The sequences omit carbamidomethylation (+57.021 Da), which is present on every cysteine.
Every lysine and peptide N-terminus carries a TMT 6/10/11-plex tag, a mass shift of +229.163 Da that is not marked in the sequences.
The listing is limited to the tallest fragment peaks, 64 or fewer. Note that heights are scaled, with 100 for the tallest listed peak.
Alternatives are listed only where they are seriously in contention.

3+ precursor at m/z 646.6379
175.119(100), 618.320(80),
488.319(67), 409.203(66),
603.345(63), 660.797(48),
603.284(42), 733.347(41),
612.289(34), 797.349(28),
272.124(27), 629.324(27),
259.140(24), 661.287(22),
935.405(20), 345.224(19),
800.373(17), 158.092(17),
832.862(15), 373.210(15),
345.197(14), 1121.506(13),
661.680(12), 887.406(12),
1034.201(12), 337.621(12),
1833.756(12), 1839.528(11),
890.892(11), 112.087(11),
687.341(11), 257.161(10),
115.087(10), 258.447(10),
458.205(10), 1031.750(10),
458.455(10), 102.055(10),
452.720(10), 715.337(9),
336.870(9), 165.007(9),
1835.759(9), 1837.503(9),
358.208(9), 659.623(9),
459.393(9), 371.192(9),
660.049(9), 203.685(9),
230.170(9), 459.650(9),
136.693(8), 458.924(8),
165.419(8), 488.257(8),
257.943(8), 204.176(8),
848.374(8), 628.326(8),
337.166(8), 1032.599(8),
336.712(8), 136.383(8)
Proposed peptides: {"DSGRGDSVSDN(deam)GSEAVR": "99%"}
Modified residues: deamidation on N11
Chemical formula: C72[13C]4H125N24[15N]O34
Theoretical neutral mass: 1936.8925 Da
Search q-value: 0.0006
Order taken from the database: S2-D6, G12-E14
Ions assigned: Imm-E (102.055), Imm-R-NH3 (112.087), y1-NH3+ (158.092), y1+ (175.119), tag ion (230.170), y2-NH3+ (257.161), b1+ (345.197), y3+ (345.224), b6++ (409.203), b7++ (452.720), b10++ (603.284), y6+ (618.320), b4-NH3+ (628.326), b11++ (660.797), y7-H2O+ (715.337), y7+ (733.347), b14++ (797.349), b6-NH3+ (800.373), b15++ (832.862), y8+ (848.374), b7-NH3+ (887.406), y9+ (935.405), y11+ (1121.506)

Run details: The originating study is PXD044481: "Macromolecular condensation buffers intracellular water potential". The biological source of the sample is Mus musculus. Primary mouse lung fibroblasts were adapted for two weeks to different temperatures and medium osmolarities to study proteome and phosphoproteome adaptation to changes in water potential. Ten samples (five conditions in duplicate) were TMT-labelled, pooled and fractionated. Recorded for this sample: material: primary lung fibroblasts; tmt channels: control, hypoosmotic, hyperosmotic, low temperature, high temperature (duplicates) mixed in one run. Cleavage enzyme: trypsin. For these measurements the instrument was Q Exactive and fragmentation was done by HCD.